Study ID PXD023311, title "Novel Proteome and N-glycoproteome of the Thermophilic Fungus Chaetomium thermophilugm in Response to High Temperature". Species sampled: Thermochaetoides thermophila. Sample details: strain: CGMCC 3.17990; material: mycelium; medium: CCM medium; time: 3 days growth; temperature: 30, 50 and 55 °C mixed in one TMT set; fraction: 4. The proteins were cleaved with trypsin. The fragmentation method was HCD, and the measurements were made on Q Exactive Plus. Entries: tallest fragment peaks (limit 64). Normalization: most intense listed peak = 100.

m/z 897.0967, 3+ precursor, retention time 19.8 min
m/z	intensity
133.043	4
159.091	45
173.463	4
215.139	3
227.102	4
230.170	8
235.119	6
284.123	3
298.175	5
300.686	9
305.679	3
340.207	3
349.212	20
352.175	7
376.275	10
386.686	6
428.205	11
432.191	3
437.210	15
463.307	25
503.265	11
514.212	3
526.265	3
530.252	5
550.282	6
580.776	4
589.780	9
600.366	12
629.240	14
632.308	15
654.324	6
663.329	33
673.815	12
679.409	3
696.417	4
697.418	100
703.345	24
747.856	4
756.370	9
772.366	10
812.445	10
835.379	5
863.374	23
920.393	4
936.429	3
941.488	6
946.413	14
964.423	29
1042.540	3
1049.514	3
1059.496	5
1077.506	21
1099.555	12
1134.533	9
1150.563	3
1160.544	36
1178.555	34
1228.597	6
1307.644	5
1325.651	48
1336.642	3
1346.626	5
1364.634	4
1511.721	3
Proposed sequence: [+229.1629]-SADEAC[+57.0215]TLTWPEGTEDPHSK[+229.1629]
Match probability: 99%
Also possible: none close
Mods: a TMT 6/10/11-plex tag on the N-terminus, carbamidomethylation on C6 and a TMT 6/10/11-plex tag on K20
Chemical formula: C109[13C]8H179N27[15N]2O41S
Monoisotopic mass: 2688.2743 Da
Precursor mass error: -2.2 ppm
Organism: Chaetomium thermophilum
Precursor neutral mass: 2688.268 Da
Peak annotations: 697.418 = y4, 1325.651 = y10, 159.091 = immonium W, 1160.544 = b9-H2O, 1178.555 = b9, 663.329 = y10++, 964.423 = b7, 463.307 = y2, 703.345 = b5, 863.374 = b6, 1077.506 = b8, 349.212 = y4++, 632.308 = b4, 946.413 = b7-H2O, 629.240 = internal PEGTED, 600.366 = y3, 1099.555 = y8, 503.265 = b3, 812.445 = y5, 376.275 = y1, 300.686 = y3++, 756.370 = y11++, 230.170 = intact tag, 235.119 = internal PH, 550.282 = y8++, 654.324 = y10-H2O++, 1228.597 = y9, 941.488 = y6, 1059.496 = b8-H2O, 1346.626 = b10-H2O, 1307.644 = y10-H2O, 835.379 = a6, 747.856 = y11-NH3++, 133.043 = immonium C(cam), 1364.634 = b10, 227.102 = internal PE, 1336.642 = a10, 340.207 = y4-H2O++, 936.429 = a7, 1150.563 = a9, 215.139 = internal TL, 284.123 = internal PEG, 679.409 = y4-H2O, 1042.540 = y7, 514.212 = internal PEGTE, 1511.721 = y11, 1049.514 = a8